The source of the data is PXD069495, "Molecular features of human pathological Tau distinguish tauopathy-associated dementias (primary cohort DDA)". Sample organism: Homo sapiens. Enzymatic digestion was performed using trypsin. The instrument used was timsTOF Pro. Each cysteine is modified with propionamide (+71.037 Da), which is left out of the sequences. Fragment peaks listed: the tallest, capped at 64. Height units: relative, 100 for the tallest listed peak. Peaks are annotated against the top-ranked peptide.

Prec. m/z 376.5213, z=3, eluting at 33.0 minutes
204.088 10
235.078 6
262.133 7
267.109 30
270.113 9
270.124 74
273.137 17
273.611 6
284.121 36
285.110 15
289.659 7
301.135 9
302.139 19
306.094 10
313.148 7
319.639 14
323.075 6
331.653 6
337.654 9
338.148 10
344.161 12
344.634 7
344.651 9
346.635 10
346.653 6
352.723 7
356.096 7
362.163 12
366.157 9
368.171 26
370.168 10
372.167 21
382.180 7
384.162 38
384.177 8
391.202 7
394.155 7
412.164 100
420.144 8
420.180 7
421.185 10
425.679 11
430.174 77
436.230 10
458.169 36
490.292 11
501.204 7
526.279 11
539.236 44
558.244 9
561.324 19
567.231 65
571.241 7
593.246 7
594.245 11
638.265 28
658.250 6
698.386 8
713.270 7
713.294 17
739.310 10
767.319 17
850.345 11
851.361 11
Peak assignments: 412.164 b3-H2O, 430.174 b3, 567.231 b4, 539.236 a4, 384.162 b6^2+, 284.121 b4^2+, 267.109 b2, 638.265 b5, 372.167 int YHA, 561.324 y5, 302.139 int AET, 767.319 b6, 319.639 b5^2+, 490.292 y4, 425.679 b7-H2O^2+, 850.345 b7-H2O, 338.148 int HAE, 698.386 y6
Suggested sequence: HEYHAETIK (prob. 0.95)
Chemical formula: C50H74N14O16
Theoretical neutral mass: 1126.5407 Da
Error: +1.2 ppm
Matched intensity: 52%
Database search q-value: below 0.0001
Specificity: one end was not made by the enzyme